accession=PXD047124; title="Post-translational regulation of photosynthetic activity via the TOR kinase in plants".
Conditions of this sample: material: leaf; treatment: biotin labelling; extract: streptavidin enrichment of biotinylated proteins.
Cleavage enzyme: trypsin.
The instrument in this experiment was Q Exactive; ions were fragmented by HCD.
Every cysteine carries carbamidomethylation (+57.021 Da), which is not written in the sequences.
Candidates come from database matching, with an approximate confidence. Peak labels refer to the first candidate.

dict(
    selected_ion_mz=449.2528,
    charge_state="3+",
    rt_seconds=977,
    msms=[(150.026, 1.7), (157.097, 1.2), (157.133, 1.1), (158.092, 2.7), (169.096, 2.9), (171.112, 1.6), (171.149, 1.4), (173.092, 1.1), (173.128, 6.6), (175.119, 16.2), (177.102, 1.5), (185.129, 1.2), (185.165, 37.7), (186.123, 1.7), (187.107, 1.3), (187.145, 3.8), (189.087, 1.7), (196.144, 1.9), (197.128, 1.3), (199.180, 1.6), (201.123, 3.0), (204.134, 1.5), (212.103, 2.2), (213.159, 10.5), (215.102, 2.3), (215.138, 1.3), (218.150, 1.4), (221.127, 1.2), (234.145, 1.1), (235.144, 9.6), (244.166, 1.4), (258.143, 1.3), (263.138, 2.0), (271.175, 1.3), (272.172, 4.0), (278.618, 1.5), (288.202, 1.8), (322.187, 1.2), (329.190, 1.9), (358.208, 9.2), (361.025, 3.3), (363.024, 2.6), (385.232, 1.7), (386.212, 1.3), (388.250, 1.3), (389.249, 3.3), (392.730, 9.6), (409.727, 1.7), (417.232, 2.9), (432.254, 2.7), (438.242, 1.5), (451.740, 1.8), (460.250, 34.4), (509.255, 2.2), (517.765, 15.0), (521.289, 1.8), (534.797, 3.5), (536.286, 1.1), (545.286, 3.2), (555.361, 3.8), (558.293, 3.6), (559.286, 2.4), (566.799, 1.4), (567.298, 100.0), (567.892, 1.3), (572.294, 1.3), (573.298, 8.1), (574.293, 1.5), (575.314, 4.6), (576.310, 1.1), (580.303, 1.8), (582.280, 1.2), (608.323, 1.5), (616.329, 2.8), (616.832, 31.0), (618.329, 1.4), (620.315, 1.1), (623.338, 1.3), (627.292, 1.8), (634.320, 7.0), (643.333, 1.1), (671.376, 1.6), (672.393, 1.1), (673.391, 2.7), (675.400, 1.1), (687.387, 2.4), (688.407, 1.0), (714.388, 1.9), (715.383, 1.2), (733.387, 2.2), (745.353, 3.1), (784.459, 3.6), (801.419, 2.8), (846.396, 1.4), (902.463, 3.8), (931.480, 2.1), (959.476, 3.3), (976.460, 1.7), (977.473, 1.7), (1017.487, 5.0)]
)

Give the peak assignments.
175.119 -> y1 | 288.202 -> y2 | 389.249 -> y3 | 575.314 -> y5 | 409.727 -> y7(2+) | 460.250 -> y8(2+) | 517.765 -> y9(2+) | 567.298 -> y10(2+) | 616.832 -> y11(2+) | 213.159 -> b2 | 158.092 -> y1-NH3 | 271.175 -> y2-NH3 | 186.123 -> y3-H2O(2+) | 558.293 -> y5-NH3 | 714.388 -> y6-NH3 | 801.419 -> y7-NH3 | 902.463 -> y8-NH3 | 451.740 -> y8-NH3(2+) | 1017.487 -> y9-NH3 | 509.255 -> y9-NH3(2+) | 608.323 -> y11-NH3(2+) | 185.165 -> a2 | 187.107 -> int VD-CO | 187.145 -> int TL-CO | 189.087 -> int TS | 197.128 -> int TL-H2O | 215.102 -> int VD | 215.138 -> int TL

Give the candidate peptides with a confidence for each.
  LVVDTSRGETLR [99%]